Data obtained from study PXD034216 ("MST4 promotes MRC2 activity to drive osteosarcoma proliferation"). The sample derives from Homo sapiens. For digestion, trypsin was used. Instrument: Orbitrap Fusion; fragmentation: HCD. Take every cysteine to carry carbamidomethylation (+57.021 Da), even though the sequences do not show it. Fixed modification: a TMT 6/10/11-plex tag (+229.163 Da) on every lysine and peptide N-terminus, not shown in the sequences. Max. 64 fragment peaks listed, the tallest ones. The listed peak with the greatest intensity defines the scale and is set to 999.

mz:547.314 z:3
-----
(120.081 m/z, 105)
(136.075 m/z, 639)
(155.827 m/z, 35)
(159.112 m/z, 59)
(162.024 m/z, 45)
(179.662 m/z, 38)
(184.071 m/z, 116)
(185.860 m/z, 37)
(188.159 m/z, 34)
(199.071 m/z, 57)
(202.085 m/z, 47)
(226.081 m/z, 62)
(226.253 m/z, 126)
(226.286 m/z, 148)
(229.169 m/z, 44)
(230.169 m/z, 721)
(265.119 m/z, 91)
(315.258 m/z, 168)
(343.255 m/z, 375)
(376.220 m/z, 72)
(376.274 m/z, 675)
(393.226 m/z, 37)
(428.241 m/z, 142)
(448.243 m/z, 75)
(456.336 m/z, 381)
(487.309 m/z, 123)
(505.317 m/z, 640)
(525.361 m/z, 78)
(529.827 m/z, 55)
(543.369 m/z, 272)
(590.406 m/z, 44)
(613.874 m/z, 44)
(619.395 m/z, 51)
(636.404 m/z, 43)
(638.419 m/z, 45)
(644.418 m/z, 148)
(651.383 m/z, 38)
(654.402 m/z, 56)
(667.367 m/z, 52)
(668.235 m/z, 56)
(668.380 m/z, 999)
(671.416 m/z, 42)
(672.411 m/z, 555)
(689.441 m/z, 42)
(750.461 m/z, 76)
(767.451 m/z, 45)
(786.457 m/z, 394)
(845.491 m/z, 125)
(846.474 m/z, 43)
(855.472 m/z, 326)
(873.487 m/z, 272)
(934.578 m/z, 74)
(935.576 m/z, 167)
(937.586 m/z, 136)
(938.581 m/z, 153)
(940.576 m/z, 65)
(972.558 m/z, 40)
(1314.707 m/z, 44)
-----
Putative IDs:
  LISENSVYEK (0.99)
PTMs: only the fixed ones
Calculated monoisotopic mass: 1638.9234 Da
Backbone bonds with an ion: 9 of 9
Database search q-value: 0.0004
Protein match: Chromatin assembly factor 1 subunit A (CHAF1A, Q13111)
Taxon: Homo sapiens
Stretches of unproven order: none
Assignments: 136.08 -> imm Y, 230.17 -> intact tag, 315.26 -> a1, 343.26 -> b1, 376.27 -> y1, 456.34 -> b2, 487.31 -> y2-H2O, 505.32 -> y2, 525.36 -> b3-H2O, 543.37 -> b3, 644.42 -> a4, 654.40 -> b4-H2O, 668.38 -> y3, 672.41 -> b4, 767.45 -> y4, 786.46 -> b5, 845.49 -> a6, 855.47 -> b6-H2O, 873.49 -> b6, 972.56 -> b7